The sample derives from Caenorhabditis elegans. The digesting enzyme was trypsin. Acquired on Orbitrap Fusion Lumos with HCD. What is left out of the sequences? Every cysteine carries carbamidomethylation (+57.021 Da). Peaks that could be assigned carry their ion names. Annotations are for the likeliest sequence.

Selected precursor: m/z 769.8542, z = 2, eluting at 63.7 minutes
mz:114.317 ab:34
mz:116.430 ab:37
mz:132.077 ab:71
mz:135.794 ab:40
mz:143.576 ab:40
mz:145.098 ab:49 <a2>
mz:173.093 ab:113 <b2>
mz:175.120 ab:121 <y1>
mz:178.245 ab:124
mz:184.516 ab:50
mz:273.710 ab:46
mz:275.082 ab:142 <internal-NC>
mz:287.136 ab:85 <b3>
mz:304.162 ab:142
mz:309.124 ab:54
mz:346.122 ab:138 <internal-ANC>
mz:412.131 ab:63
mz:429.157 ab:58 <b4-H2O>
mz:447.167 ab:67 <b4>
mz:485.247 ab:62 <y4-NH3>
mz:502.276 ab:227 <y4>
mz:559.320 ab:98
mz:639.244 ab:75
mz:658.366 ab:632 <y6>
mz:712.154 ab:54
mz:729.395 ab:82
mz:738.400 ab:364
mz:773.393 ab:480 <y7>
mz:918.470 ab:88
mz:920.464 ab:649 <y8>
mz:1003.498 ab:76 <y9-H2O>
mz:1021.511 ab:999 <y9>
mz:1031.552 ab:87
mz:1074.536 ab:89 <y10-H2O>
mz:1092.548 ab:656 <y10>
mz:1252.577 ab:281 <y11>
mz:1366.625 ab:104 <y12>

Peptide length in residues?
14 residues long.

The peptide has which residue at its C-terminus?
R, that is, arginine.

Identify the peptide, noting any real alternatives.
1. TANCATFDGVNNVR (confidence 99%)